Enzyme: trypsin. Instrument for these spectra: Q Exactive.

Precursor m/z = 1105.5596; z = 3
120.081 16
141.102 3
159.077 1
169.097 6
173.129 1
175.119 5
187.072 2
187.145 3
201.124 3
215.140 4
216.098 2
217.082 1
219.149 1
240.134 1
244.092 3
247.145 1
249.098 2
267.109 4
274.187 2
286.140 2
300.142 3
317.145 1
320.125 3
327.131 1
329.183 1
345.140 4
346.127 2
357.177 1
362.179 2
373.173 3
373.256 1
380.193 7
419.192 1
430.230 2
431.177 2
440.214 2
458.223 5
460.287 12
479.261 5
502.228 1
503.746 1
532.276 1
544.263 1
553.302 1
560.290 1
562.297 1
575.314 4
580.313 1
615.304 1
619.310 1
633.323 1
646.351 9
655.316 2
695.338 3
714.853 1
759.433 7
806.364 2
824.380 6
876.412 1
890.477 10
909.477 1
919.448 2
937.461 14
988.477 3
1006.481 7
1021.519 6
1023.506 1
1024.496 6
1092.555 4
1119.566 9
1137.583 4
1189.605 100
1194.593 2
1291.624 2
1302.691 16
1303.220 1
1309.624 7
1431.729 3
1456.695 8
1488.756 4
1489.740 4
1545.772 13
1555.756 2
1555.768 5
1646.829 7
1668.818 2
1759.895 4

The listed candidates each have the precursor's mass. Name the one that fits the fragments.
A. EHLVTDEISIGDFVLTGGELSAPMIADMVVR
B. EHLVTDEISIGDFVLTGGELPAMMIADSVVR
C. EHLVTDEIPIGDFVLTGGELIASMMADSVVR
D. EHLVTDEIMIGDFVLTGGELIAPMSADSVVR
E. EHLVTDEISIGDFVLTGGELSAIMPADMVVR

Answer B: EHLVTDEISIGDFVLTGGELPAMMIADSVVR. Matched fragment ions of the b and y series: 26 for A, 32 for B, 16 for C, 16 for D and 26 for E.

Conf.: 99%
What each peak is: 175.12 is y1, 274.19 is y2, 373.26 is y3, 460.29 is y4, 575.31 is y5, 646.35 is y6, 759.43 is y7, 890.48 is y8, 1021.52 is y9, 1092.56 is y10, 1189.61 is y11, 1302.69 is y12, 1431.73 is y13, 1488.76 is y14, 1545.77 is y15, 1646.83 is y16, 1759.90 is y17, 267.11 is b2, 380.19 is b3, 479.26 is b4, 240.13 is b4 2+, 580.31 is b5, 695.34 is b6, 824.38 is b7, 937.46 is b8, 1024.50 is b9, 1137.58 is b10, 1194.59 is b11, 1309.62 is b12, 655.32 is b12 2+, 1456.70 is b13, 1555.77 is b14, 249.10 is b2-H2O, 362.18 is b3-H2O, 562.30 is b5-H2O, 806.36 is b7-H2O, 919.45 is b8-H2O, 1006.48 is b9-H2O, 503.75 is b9-H2O 2+, 1119.57 is b10-H2O, 560.29 is b10-H2O 2+, 1291.62 is b12-H2O, 141.10 is internal PA-CO, 159.08 is internal TG, 169.10 is internal PA, 173.13 is internal VT-CO, 187.07 is internal GE, 187.15 is internal LT-CO, 201.12 is internal VT, 215.14 is internal LT, 216.10 is internal TGG, 217.08 is internal TD, 219.15 is internal FV-CO, 244.09 is internal GGE, 247.15 is internal FV, 286.14 is internal IGD, 320.13 is internal GDF, 329.18 is internal LTGG, 345.14 is internal TGGE, 346.13 is internal TDE, 357.18 is internal GGEL, 373.17 is internal SIGD, 419.19 is internal GDFV, 431.18 is internal PAMM, 544.26 is internal PAMMI, 615.30 is internal PAMMIA, 120.08 is immonium F